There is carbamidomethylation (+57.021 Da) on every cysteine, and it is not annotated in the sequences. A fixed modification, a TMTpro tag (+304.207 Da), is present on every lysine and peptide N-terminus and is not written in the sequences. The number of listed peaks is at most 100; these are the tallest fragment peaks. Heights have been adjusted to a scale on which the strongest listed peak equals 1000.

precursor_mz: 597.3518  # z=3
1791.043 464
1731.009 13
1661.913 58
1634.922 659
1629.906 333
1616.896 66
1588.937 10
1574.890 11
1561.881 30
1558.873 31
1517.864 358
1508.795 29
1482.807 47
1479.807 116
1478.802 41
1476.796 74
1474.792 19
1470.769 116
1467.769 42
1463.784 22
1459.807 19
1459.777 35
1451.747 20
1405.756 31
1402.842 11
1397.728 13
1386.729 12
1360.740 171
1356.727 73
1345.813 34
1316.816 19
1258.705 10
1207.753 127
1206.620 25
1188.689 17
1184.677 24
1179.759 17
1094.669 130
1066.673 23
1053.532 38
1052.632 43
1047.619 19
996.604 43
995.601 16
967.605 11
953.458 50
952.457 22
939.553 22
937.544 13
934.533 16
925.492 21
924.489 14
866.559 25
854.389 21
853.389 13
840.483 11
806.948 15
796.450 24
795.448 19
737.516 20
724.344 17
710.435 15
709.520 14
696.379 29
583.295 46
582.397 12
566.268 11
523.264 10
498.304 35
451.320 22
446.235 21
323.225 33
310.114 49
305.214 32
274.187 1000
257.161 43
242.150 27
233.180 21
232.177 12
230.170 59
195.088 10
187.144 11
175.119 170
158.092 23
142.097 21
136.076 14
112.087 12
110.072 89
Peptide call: KEEVIHGDVR
Probability: 0.99
Modifications: only the fixed ones; Monoisotopic mass: 1789.0343 Da; Precursor error: -0.4 ppm; Share of listed intensity explained: 35%; Bond coverage: 8 of 9; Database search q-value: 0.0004; From protein: Xin actin-binding repeat-containing protein 2 (XIRP2, A0A9F2R0K0); Protein positions: 1044-1053; Observed mass: 1789.034 Da; Residues the ladder does not order: G7-D8
Ion assignments:
110.072  immonium H
112.087  immonium R-NH3
158.092  y1-NH3
175.119  y1
257.161  y2-NH3
274.187  y2
305.214  tag ion
310.114  internal HGD
446.235  y4
498.304  b3 2+
566.268  y5-NH3
583.295  y5
696.379  y6
709.520  a1
737.516  b1
795.448  y7
866.559  b2
924.489  y8
967.605  a3
995.601  b3
1053.532  y9
1066.673  a4
1094.669  b4
1179.759  a5
1207.753  b5

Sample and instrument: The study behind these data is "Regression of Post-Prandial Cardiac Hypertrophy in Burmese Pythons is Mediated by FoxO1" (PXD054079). The specimen is from Python bivittatus. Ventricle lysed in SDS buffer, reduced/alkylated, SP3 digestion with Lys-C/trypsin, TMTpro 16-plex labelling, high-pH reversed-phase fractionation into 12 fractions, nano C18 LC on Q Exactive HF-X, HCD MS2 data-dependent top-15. Sample conditions: material: heart ventricle tissue; mixed: pooled feeding timepoints (TMT multiplex). Proteolysis: trypsin. Instrument for these spectra: Q Exactive HF-X. The software merged each recognised isotope cluster into one peak at charge 1.